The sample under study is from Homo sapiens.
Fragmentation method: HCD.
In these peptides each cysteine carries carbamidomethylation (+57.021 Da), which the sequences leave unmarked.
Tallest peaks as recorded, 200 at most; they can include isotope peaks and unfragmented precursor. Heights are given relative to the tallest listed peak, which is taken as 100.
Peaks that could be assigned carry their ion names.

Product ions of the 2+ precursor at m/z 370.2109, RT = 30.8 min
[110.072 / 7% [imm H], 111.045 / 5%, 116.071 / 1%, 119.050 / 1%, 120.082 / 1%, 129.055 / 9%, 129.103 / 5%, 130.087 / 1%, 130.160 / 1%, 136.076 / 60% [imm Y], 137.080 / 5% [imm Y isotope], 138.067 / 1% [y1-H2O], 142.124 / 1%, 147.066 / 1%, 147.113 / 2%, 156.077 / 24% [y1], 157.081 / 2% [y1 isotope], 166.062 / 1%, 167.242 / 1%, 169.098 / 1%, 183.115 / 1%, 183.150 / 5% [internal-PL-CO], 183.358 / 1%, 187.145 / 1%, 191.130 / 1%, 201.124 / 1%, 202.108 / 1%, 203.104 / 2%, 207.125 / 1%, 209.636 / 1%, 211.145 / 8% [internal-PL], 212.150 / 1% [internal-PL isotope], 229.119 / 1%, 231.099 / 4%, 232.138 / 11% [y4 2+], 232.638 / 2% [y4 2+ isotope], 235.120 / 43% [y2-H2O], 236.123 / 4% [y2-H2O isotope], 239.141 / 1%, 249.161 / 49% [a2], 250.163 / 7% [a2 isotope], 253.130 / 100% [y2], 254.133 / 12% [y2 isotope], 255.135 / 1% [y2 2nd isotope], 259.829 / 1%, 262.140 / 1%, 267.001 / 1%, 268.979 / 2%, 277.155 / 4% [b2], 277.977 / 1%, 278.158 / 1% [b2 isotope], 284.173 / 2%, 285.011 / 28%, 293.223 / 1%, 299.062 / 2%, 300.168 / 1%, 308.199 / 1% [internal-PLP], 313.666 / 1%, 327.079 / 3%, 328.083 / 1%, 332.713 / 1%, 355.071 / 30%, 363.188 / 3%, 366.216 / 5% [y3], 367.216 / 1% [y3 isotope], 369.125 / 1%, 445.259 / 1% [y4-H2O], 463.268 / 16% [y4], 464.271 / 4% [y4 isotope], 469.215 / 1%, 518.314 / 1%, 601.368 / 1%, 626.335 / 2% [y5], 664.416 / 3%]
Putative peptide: IYPLPH [98%]
Mods: none | Molecular formula: C37H54N8O8 | Mass error: +1.1 ppm | Matched intensity: 76% | Bond coverage: 5 of 5 | From protein: Succinate dehydrogenase [ubiquinone] iron-sulfur subunit, mitochondrial (SDHB, P21912) | Taxon: Homo sapiens | Observed mass: 738.407 Da | Residues whose order the peaks leave open: none